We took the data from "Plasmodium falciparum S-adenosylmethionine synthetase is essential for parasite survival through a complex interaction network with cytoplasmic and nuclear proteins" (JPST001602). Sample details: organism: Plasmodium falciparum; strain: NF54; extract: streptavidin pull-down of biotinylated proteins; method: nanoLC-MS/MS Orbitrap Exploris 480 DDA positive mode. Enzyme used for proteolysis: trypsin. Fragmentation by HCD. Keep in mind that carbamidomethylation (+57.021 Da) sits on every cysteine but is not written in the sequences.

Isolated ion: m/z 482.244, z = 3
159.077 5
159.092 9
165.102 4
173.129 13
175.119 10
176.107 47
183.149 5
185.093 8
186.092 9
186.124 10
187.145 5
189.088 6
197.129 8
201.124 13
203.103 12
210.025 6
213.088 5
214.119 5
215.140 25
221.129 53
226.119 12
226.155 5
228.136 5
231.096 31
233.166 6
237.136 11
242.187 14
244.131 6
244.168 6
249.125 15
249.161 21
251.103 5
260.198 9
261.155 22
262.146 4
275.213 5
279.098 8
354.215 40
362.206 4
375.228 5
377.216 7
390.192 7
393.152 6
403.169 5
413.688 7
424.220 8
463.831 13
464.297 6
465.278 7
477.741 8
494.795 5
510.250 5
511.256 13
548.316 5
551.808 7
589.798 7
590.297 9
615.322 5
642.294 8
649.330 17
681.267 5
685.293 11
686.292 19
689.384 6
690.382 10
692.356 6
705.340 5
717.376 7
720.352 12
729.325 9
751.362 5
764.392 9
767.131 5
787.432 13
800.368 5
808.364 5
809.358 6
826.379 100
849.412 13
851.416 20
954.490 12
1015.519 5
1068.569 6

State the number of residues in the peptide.
Residues: 12.

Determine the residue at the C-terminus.
Lysine [K].

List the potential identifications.
FTELKPSMSYNK
Conf.: secure

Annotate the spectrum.
221.13	a2
244.13	y2-NH3
249.13	b2
261.16	y2
413.69	y7++
424.22	y3
477.74	y8++
511.26	y4
589.80	y10-H2O++
590.30	y10-NH3++
642.29	y5
649.33	y11++
729.33	y6
808.36	y7-H2O
809.36	y7-NH3
826.38	y7
954.49	y8

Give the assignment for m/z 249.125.
Assignment for m/z 249.125: b2, i.e. the first 2 residues (FT), charge 1+.

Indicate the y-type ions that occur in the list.
y2, y3, y4, y5, y6, y7, y8 and y11.